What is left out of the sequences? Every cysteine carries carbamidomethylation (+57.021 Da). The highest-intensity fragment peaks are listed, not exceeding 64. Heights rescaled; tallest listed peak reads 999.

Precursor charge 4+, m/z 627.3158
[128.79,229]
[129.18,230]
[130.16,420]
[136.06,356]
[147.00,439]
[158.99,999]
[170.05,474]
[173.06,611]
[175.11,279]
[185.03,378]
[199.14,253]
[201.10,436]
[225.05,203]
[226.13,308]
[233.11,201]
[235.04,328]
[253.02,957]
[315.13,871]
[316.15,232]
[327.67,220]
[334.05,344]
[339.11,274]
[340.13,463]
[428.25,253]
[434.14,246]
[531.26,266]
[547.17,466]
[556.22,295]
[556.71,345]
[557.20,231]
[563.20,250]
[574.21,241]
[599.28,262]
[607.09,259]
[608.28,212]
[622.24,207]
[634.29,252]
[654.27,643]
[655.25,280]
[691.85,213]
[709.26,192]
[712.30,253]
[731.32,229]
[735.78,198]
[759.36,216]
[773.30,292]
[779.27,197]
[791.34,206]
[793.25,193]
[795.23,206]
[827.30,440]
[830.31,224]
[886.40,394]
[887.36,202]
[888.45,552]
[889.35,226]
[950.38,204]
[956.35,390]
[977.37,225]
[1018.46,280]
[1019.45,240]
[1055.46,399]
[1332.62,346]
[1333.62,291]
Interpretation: WM(ox)TTATLESHPYLAPHPEIPAK (0.99)
Monoisotopic mass: 2505.2362 Da; Mass error: -0.9 ppm; Intensity explained: 39%; Backbone bonds with an ion: 11 of 21; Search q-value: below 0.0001; Protein match: YcaO domain-containing protein (Tery_2355, Q112J9)
Matched peaks:
- Y immonium, 136.06
- y(1)+, 147.00
- W immonium, 158.99
- y(2)-NH3+, 201.10
- y(3)+, 315.13
- y(6)++, 327.67
- b(2)+, 334.05
- y(4)+, 428.25
- b(5)+, 607.09
- y(17)+++, 634.29
- y(6)+, 654.27
- y(6)+ isotope, 655.25
- b(19)+++, 731.32
- y(13)++, 735.78
- y(14)++, 779.27
- y(7)+, 791.34
- y(8)+, 888.45
- y(8)+ isotope, 889.35
- b(8)+ or y(17)++, 950.38
- y(10)-NH3+, 1055.46
- y(12)+, 1332.62
- y(12)+ isotope, 1333.62

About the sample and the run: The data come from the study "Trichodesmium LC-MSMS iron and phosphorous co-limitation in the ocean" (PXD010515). The analysed material came from Trichodesmium erythraeum IMS101. Sample details: strain: IMS101. Proteolysis: trypsin. Instrument used: Orbitrap Fusion. Low-resolution MS/MS; allow 0.5 m/z on fragment masses.